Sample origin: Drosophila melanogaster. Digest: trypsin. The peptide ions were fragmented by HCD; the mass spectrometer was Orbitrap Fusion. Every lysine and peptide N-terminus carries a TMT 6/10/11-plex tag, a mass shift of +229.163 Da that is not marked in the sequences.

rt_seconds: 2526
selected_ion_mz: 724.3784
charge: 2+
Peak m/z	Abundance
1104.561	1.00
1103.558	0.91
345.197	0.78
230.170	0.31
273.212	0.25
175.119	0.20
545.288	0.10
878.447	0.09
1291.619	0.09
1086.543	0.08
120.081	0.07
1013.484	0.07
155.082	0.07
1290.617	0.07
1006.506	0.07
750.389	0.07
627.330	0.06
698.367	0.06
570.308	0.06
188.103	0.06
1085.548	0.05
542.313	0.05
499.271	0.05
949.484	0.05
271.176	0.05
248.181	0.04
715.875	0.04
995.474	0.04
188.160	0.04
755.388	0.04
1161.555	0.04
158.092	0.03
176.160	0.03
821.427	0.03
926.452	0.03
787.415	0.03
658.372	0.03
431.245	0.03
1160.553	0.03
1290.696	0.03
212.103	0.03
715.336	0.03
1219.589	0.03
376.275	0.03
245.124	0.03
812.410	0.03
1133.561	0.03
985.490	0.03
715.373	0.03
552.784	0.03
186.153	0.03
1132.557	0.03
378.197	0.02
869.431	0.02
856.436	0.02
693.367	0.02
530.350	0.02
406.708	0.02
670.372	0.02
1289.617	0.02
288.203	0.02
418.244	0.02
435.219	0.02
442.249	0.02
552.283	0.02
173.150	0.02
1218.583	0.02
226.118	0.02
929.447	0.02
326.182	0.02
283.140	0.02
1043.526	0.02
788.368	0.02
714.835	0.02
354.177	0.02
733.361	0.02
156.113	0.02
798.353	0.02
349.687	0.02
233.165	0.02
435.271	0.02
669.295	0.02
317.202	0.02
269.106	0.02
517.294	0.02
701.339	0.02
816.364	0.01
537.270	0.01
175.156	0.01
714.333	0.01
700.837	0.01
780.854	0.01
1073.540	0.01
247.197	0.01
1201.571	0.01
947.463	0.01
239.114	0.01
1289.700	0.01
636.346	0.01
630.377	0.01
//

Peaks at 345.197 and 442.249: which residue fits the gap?
The residue matching the gap of 97.052 is proline (P), residue mass 97.053.

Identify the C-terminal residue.
R (arginine).

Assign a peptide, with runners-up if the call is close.
DPGAGAGGGGSFLR
How sure: near certain, 99%
Also possible: none

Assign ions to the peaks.
1104.561 (y13 iso1); 1103.558 (y13); 345.197 (b1); 230.170 (whole tag); 175.119 (y1); 878.447 (y10); 120.081 (imm(F)); 1013.484 (b11); 155.082 (int. PG); 1006.506 (y12); 750.389 (y8); 627.330 (b5); 698.367 (b6); 570.308 (b4); 1085.548 (y13-H2O); 542.313 (a4); 499.271 (b3); 949.484 (y11); 271.176 (y2-NH3); 715.875 (precursor-H2O++ iso1); 995.474 (b11-H2O); 755.388 (b7); 1161.555 (b12 iso1); 158.092 (y1-NH3); 821.427 (y9); 926.452 (b10); 1160.553 (b12); 812.410 (b8); 1133.561 (a12 iso1); 985.490 (a11); 715.373 (precursor-H2O++); 552.784 (y13++ iso1); 1132.557 (a12); 869.431 (b9); 693.367 (y7); 670.372 (a6); 288.203 (y2); 418.244 (y3-NH3); 442.249 (b2); 552.283 (y13++); 226.118 (int. PGA); 283.140 (int. PGAG); 354.177 (int. PGAGA); 733.361 (y8-NH3); 435.271 (y3); 317.202 (a1); 636.346 (y6)

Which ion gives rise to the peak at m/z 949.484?
m/z 949.484 corresponds to y11, i.e. the last 11 residues (AGAGGGGSFLR), charge 1+.

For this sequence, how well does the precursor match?
The m/z should be 724.3782 in theory, so the error is +0.3 ppm.